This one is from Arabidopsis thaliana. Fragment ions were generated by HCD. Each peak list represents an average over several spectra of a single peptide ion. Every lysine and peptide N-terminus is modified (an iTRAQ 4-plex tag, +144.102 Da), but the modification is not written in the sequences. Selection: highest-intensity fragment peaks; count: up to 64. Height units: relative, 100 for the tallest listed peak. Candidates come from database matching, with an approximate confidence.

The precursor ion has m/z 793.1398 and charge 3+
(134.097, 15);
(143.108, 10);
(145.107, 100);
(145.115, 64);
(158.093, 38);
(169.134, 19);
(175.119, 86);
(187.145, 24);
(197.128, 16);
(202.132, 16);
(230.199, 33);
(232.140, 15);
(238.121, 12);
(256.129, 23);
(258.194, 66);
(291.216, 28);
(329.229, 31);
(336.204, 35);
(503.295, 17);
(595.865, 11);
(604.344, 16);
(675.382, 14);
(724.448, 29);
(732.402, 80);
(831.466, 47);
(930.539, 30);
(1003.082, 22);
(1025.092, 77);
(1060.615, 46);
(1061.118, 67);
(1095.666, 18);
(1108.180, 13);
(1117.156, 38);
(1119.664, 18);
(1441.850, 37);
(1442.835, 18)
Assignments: 175.119 is y1, 232.140 is y2, 503.295 is y5, 604.344 is y6, 675.382 is y7, 732.402 is y8, 831.466 is y9, 930.539 is y10, 1441.850 is y15, 1025.092 is y21++, 1060.615 is y22++, 258.194 is b1, 329.229 is b2, 724.448 is b13++, 158.093 is y1-NH3, 230.199 is a1, 169.134 is PV-CO internal, 197.128 is PV internal, 238.121 is PGT-H2O internal, 256.129 is PGT internal, 145.107 is intact tag, 1061.118 is y22++ isotope, 1442.835 is y15 isotope
Putative IDs: {"LAPGTPVRPTSILVVGATGTLGR": 0.99}
Modifications: only the fixed ones; Molecular formula: C103[13C]3H185N30[15N]O30; Intensity explained: 75%; Protein match: Protein HIGH CHLOROPHYLL FLUORESCENCE PHENOTYPE 244, chloroplastic (HCF244, O65502); Position in protein: 71-93; Organism: Arabidopsis thaliana; Residues the ladder does not order: P3-R8, P9-L13, G19-L21